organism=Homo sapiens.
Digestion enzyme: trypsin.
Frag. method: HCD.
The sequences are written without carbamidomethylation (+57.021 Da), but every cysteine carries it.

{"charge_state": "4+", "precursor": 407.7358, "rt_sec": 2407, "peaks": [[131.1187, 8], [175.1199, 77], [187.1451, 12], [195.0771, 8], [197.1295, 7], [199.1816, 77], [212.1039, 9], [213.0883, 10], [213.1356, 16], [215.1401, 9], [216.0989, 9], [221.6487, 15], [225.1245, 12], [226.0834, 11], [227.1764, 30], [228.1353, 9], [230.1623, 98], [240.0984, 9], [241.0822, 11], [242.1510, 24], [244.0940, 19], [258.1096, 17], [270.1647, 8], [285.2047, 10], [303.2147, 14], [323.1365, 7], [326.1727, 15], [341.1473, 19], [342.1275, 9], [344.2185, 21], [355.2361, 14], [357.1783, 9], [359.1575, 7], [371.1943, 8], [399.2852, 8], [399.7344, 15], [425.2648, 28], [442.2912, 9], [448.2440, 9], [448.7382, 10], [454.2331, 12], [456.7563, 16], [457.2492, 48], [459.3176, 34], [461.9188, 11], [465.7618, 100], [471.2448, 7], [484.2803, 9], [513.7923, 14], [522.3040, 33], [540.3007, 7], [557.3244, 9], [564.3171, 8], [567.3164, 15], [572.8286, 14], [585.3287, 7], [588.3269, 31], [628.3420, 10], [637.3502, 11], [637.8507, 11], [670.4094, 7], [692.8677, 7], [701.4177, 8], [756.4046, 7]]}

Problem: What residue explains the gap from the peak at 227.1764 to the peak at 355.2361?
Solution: Here the gap is 128.0597, a match for glutamine (Q) with its residue mass of 128.0586.

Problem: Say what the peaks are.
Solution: 175.12 -> y1 +R, 459.32 -> y3 +KR, 230.16 -> y3++, 344.22 -> y5++ +LD, 465.76 -> y7++ +NE, 522.30 -> y8++ +L, 572.83 -> y9++ +T, 637.35 -> y10++ +E, 227.18 -> b2 +IL, 355.24 -> b3 +Q, 484.28 -> b4 +E, 585.33 -> b5 +T, 442.29 -> y3-NH3, 221.65 -> y3-NH3++, 557.32 -> y4-NH3, 670.41 -> y5-NH3, 399.73 -> y6-H2O++, 456.76 -> y7-H2O++, 457.25 -> y7-NH3++, 513.79 -> y8-NH3++, 564.32 -> y9-NH3++, 628.34 -> y10-H2O++, 692.87 -> y11-NH3++, 567.32 -> b5-H2O, 199.18 -> a2, 187.15 -> int(TL-CO), 197.13 -> int(TL-H2O), 215.14 -> int(TL), 216.10 -> int(NE-CO), 226.08 -> int(NE-H2O), 228.14 -> int(LN), 240.10 -> int(QE-H2O), 242.15 -> int(LQ), 244.09 -> int(NE), 258.11 -> int(QE), 285.20 -> int(KR), 341.15 -> int(QET-H2O), 357.18 -> int(LNE), 359.16 -> int(QET), 371.19 -> int(LQE), 637.85 -> y10++ iso1

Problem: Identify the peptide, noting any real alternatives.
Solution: ILQETLNELDKRR (prob. 99%)